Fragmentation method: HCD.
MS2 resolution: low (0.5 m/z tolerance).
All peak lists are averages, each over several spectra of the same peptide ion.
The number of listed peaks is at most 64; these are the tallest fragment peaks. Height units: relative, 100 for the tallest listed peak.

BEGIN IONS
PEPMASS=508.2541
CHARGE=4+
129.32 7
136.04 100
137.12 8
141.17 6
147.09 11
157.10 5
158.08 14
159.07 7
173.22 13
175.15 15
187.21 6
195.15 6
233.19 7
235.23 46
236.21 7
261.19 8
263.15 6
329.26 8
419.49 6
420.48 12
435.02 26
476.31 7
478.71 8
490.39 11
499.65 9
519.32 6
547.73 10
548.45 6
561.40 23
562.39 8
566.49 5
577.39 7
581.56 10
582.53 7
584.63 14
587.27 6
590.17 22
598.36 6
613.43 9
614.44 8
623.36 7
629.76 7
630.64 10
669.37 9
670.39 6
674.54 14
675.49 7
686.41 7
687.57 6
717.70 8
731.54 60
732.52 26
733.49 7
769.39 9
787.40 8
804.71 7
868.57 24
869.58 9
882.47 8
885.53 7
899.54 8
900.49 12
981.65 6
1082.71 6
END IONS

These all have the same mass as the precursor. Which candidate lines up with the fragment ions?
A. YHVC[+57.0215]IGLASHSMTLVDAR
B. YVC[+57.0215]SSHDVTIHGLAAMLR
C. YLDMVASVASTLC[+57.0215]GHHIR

B fits best. Ion matches (b and y): 5 for A, 17 for B and 5 for C.

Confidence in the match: 0.99
Peak assignments: 136.04 [imm. Y]; 158.08 [y1-17]; 175.15 [y1]; 235.23 [a2]; 263.15 [b2]; 435.02 [y8^2]; 478.71 [y13^3]; 490.39 [y4]; 561.40 [y5]; 562.39 [y5 M+1]; 590.17 [y16^3]; 674.54 [y6]; 675.49 [y6 M+1]; 717.70 [y13^2]; 731.54 [y7]; 732.52 [y7 M+1]; 804.71 [y15^2]; 868.57 [y8]; 869.58 [y8 M+1]; 981.65 [y9]; 1082.71 [y10]